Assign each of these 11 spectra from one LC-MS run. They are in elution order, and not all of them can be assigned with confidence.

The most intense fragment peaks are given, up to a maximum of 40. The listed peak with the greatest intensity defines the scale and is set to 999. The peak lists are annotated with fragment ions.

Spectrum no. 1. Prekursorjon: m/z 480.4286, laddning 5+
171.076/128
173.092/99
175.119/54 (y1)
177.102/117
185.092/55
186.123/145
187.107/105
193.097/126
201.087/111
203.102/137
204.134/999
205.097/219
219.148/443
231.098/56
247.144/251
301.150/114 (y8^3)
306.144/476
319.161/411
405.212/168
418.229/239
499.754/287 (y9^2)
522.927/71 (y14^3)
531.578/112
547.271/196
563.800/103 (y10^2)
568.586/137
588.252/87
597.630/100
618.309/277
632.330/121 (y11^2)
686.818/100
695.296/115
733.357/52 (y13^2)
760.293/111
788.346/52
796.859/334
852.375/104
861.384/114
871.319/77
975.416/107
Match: SGGQC(cam)VELTSDHKPSRPDEAAR isolated at M+1 [tentative]; alternatively SGGQ(deam)C(cam)VELTSDHKPSRPDEAAR [speculative]
Protein match: PPM-type phosphatase domain-containing protein (PTTT1_LOCUS54540, A0A8J9T827)

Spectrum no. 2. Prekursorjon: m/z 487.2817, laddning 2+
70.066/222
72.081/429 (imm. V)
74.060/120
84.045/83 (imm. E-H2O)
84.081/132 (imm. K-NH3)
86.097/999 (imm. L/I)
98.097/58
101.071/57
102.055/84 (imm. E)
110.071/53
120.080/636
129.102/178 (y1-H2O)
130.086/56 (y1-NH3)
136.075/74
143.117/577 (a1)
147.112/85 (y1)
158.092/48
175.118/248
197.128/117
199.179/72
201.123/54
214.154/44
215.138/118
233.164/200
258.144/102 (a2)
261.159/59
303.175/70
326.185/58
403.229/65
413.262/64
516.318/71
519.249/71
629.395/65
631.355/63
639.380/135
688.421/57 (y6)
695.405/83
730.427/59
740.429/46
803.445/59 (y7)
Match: (cam)-LDSVLLEK [tentative]

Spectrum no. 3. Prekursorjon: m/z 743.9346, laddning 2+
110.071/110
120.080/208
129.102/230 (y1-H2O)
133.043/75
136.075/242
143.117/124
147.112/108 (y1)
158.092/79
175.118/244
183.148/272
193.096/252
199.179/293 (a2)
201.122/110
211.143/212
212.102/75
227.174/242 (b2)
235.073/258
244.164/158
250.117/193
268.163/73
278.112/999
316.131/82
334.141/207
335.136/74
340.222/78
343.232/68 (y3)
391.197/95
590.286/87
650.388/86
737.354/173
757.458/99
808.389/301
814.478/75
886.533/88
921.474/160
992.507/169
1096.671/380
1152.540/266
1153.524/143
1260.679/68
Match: IIVTETTSLANPVK isolated at M+1 [speculative]; alternatively LLSDRAQVEISKK [speculative]

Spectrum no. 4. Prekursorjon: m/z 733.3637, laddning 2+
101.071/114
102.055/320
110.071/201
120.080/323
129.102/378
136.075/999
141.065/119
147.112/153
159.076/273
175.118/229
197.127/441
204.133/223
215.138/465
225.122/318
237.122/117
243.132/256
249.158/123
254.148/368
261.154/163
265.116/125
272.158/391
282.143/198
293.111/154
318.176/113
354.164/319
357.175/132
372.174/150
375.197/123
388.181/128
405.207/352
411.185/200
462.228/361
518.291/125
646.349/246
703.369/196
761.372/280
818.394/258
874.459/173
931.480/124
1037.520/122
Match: not identified

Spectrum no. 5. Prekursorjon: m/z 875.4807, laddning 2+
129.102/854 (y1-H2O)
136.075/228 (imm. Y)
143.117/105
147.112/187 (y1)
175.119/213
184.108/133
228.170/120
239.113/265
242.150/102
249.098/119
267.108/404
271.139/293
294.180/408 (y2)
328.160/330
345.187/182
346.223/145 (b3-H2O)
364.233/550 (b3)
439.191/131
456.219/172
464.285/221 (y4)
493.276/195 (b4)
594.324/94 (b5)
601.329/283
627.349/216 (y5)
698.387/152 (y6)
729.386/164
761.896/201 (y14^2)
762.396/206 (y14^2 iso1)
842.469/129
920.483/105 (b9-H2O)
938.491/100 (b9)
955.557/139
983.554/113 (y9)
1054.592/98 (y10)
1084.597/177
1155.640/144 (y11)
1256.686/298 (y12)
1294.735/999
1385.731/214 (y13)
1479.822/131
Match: LLHETTATALAYGIFK isolated at M+1 [firm]
Explained intensity: 51%; Protein match: Heat shock protein Hsp70 (HSP70F, B7GE61)

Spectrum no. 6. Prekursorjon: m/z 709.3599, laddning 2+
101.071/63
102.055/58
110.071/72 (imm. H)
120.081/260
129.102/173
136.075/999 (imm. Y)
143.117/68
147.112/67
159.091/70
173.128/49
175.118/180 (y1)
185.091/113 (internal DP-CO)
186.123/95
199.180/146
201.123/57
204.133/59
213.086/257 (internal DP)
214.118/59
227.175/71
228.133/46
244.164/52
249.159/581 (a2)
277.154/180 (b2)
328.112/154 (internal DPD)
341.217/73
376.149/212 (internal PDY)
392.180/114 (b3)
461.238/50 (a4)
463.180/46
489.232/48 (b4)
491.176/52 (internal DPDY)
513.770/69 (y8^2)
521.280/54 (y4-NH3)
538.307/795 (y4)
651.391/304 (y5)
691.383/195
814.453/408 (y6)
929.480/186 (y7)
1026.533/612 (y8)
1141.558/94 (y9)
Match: YLDPDYLPH(ox)LR [tentative]; alternatively YLDPDYLP(ox)HLR [speculative]

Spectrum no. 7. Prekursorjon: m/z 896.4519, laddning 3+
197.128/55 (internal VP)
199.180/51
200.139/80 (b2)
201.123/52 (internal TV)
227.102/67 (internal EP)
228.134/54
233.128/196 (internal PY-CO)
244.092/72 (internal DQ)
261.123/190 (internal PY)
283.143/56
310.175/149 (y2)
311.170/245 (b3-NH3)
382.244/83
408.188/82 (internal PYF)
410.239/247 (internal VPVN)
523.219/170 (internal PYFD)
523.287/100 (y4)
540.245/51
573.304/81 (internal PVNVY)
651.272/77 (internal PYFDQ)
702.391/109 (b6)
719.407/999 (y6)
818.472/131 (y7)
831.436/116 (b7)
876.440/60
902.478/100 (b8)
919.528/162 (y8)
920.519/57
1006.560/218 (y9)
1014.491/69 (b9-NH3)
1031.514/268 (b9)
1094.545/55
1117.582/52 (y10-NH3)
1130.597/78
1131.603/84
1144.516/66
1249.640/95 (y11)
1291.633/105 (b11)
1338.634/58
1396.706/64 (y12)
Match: AKQNFLEAEPYFDQSTVPVNVYK [firm]
Mass error: +2.2 ppm; Explained intensity: 85%; Protein match: ferredoxin--NADP(+) reductase (PHATRDRAFT_23717, B7GCT8)

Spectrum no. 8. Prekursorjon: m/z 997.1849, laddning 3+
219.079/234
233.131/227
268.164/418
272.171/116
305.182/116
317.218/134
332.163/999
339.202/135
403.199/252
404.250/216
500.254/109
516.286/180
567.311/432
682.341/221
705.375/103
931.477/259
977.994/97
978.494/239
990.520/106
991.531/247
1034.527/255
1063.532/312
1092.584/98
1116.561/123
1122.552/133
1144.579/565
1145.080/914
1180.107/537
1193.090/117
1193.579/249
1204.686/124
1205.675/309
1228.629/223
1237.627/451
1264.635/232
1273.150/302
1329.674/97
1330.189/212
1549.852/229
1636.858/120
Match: no peptide assigned

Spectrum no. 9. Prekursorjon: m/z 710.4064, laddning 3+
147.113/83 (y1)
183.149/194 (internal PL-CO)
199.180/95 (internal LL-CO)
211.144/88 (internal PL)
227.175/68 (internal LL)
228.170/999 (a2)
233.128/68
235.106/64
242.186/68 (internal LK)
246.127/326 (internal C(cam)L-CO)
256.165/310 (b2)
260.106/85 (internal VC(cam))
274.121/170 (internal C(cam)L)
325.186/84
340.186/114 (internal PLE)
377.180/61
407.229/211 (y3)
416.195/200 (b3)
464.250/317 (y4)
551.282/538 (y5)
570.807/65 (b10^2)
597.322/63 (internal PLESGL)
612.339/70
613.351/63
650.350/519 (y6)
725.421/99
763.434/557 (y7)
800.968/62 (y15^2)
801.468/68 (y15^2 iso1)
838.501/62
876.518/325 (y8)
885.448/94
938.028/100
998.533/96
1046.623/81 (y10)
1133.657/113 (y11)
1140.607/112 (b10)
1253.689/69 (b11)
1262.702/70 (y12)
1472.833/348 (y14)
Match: (cam)-VVC(cam)LKPLESGLLLVSGPYK [fair]

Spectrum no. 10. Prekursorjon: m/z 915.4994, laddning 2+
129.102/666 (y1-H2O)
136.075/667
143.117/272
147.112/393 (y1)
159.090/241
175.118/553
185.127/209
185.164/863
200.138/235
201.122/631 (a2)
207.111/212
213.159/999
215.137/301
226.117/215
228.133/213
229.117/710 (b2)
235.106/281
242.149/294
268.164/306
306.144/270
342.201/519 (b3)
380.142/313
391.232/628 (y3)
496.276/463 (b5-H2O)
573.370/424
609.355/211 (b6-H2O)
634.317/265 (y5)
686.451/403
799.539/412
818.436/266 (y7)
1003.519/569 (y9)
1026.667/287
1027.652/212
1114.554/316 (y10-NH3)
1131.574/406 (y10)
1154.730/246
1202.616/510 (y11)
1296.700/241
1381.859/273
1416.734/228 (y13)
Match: DLIATLAQGQALNEPFK isolated at M+1 [firm]
Explained intensity: 43%; Protein match: Amine oxidase domain-containing protein (PTTT1_LOCUS54454, A0A8J9SYE4)

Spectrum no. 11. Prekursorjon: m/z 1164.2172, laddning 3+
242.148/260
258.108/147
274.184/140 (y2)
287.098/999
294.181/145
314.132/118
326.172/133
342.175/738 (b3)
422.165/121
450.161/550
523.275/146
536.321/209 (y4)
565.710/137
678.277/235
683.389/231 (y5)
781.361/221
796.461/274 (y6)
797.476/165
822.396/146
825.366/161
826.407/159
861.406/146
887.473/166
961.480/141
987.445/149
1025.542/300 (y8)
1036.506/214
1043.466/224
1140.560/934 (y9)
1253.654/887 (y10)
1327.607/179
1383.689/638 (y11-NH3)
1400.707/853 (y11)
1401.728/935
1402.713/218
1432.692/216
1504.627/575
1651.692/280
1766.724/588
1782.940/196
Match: NVQIGDPSREEEDSGYEALFIDNDIFYVVR isolated at M+1 [good]
Explained intensity: 39%; Protein match: Uncharacterized protein (PTTT1_LOCUS2466, A0A8J9X2L6)

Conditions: Origin (species): Phaeodactylum tricornutum. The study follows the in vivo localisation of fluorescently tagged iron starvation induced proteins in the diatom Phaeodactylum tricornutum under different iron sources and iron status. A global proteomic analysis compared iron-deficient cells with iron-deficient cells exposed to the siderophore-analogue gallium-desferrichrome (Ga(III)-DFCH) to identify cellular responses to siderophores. Sample details: material: cells. The peptides come from proteins digested with trypsin. Recorded on Q Exactive Plus.